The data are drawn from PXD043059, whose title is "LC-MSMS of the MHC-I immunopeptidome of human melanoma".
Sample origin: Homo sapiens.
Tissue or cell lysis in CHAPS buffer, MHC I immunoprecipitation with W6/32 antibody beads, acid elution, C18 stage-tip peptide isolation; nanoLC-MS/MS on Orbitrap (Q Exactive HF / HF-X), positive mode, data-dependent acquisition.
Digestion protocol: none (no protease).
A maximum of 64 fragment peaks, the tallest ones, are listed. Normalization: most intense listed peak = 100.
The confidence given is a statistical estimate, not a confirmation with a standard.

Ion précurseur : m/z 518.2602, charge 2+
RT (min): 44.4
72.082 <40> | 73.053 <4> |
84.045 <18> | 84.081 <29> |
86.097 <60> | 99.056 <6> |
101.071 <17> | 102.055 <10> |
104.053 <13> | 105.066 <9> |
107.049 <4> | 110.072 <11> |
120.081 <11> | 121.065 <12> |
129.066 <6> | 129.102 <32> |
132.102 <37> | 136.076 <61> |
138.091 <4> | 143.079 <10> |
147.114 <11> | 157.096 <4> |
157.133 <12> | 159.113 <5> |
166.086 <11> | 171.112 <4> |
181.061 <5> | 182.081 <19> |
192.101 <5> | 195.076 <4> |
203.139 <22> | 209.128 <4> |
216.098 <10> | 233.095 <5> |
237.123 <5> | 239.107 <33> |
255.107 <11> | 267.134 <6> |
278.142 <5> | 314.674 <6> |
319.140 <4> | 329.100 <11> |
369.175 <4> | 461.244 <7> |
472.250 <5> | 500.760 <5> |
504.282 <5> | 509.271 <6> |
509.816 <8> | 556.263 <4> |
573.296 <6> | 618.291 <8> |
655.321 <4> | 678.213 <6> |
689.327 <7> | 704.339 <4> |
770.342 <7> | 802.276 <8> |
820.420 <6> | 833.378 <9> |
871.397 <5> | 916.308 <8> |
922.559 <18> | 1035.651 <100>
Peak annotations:
y1 132.102
y2 203.139
y7 820.420
b2 216.098
b4 472.250
b5 573.296
b6 704.339
b7 833.378
immonium E-H2O 84.045
immonium K-NH3 84.081
immonium L/I 86.097
immonium Q 101.071
immonium E 102.055
immonium M 104.053
Ranking:
#1 SQKQTMEAL [almost certain]
Precursor mass error: -0.8 ppm
Matched intensity: 29%
Backbone bonds with an ion: 6 of 8
Species: Homo sapiens